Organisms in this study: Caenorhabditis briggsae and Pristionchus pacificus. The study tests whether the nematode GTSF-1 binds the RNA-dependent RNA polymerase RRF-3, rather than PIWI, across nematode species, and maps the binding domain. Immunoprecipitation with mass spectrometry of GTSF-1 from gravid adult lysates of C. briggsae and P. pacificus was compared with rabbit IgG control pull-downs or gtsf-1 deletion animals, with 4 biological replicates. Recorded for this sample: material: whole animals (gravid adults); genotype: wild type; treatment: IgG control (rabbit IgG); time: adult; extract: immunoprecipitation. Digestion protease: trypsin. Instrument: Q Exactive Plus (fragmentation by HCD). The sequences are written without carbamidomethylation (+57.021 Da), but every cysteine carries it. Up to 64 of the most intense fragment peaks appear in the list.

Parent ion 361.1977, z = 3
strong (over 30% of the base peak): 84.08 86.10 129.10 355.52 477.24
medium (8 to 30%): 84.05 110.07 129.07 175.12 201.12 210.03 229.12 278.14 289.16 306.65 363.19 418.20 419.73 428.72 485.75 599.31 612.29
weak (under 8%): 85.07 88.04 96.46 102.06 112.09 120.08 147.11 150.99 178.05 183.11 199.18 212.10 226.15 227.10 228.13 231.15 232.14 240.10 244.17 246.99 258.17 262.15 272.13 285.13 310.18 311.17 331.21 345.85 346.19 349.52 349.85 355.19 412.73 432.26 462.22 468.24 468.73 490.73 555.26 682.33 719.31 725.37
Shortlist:
  KDLIGHENR | 99%
Elemental formula: C45H76N16O15; Bonds covered: 8 of 8; Protein: Phosphoserine aminotransferase (WBGene00090652, A0A454XWM2); Protein's organism: Pristionchus pacificus; Order not shown by the fragments: none
Peak annotations:
Imm-K-NH3: 84.08
Imm-L/I: 86.10
precursor-NH3+++: 355.52
y8++: 477.24
Imm-H: 110.07
y5: 612.29
y2: 289.16
internal DL-CO: 201.12
y4++: 278.14
y6++: 363.19
y3: 418.20
Imm-E-H2O: 84.05
internal DL: 229.12
y5++: 306.65
y1: 175.12
y7++: 419.73
Imm-E: 102.06
y6: 725.37
b2-NH3: 227.10
y8-H2O++: 468.24
y8-NH3++: 468.73
Imm-R-NH3: 112.09
y4: 555.26
Imm-D: 88.04
y2-NH3: 272.13
precursor-H2O+++: 355.19